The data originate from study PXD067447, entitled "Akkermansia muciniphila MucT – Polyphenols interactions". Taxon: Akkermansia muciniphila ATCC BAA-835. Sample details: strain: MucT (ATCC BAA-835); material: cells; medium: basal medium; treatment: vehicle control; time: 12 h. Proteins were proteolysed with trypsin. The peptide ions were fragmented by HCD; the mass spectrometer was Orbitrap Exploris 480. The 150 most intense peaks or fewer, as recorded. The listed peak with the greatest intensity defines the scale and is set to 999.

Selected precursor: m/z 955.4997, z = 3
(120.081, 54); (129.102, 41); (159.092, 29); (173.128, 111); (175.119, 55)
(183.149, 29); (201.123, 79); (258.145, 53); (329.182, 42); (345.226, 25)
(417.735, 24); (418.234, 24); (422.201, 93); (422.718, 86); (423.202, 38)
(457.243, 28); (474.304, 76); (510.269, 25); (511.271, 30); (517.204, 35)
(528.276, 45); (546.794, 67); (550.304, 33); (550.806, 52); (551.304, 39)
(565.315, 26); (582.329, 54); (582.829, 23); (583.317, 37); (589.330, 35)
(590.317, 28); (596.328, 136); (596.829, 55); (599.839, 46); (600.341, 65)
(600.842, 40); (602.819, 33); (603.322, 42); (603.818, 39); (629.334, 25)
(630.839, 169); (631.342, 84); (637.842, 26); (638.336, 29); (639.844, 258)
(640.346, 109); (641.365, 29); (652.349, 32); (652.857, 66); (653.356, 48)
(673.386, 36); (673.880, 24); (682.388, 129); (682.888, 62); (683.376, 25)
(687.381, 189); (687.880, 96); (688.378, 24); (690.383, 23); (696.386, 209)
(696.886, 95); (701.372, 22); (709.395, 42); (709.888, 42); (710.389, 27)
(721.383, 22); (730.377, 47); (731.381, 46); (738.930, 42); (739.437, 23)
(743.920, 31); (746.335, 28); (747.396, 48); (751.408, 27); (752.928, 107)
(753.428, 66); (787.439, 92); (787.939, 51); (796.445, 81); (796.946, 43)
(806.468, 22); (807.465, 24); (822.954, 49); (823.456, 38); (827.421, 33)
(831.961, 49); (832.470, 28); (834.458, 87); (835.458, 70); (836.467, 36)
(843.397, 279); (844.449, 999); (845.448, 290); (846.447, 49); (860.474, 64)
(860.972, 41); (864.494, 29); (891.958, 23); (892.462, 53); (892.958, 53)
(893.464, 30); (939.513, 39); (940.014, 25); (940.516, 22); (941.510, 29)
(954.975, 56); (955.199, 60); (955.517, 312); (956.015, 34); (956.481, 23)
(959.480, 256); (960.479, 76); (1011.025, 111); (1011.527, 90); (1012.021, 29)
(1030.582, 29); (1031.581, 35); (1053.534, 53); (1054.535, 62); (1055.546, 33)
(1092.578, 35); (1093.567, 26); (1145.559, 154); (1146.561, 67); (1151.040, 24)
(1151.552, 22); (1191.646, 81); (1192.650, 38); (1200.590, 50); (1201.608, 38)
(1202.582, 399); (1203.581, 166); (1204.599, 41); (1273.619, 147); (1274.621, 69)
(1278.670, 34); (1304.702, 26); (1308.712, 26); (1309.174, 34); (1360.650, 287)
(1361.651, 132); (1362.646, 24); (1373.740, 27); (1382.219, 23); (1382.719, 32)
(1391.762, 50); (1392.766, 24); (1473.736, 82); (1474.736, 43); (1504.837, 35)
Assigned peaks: 175.119 = y1 +R; 474.304 = y4 +SVI; 589.330 = y5 +D; 690.383 = y6 +T; 747.396 = y7 +G; 844.449 = y8 +P; 959.480 = y9 +D; 1145.559 = y10 +W; 1202.582 = y11 +G; 1273.619 = y12 +A; 1360.650 = y13 +S; 1473.736 = y14 +I; 201.123 = b2 +SL; 258.145 = b3 +G; 329.182 = b4 +A; 457.243 = b5 +Q; 528.276 = b6 +A; 641.365 = b7 +I; 511.271 = b10++ +KHD; 1092.578 = b11 +A; 546.794 = b11++; 1191.646 = b12 +V; 596.328 = b12++; 1278.670 = b13 +S; 639.844 = b13++; 1391.762 = b14 +I; 696.386 = b14++; 1504.837 = b15 +I; 752.928 = b15++; 796.445 = b16++ +S; 831.961 = b17++ +A; 860.474 = b18++ +G; 1011.025 = b20++ +WD; 730.377 = y7-NH3; 827.421 = y8-NH3; 510.269 = b6-H2O; 630.839 = b13-H2O++; 687.381 = b14-H2O++; 743.920 = b15-H2O++; 787.439 = b16-H2O++; 822.954 = b17-H2O++; 173.128 = a2; 423.202 = int(HDAV); 159.092 = immonium W; 596.829 = b12++ isotope; 631.342 = b13-H2O++ isotope; 640.346 = b13++ isotope; 687.880 = b14-H2O++ isotope; 688.378 = b14-H2O++ 2nd isotope; 696.886 = b14++ isotope; 753.428 = b15++ isotope; 787.939 = b16-H2O++ isotope; 796.946 = b16++ isotope; 823.456 = b17-H2O++ isotope; 832.470 = b17++ isotope; 845.448 = y8 isotope; 846.447 = y8 2nd isotope; 860.972 = b18++ isotope; 960.479 = y9 isotope; 1011.527 = b20++ isotope; 1012.021 = b20++ 2nd isotope; 1146.561 = y10 isotope; 1192.650 = b12 isotope; 1203.581 = y11 isotope; 1274.621 = y12 isotope; 1361.651 = y13 isotope; 1362.646 = y13 2nd isotope; 1392.766 = b14 isotope; 1474.736 = y14 isotope
Best match: SLGAQAIKHDAVSIISAGWDPGTDSVIR [very high, 99%]
Mods: none
Share of listed intensity explained: 65%
Source protein: Meso-diaminopimelate D-dehydrogenase (Amuc_0581, B2UPE1)
Precursor neutral mass: 2863.477 Da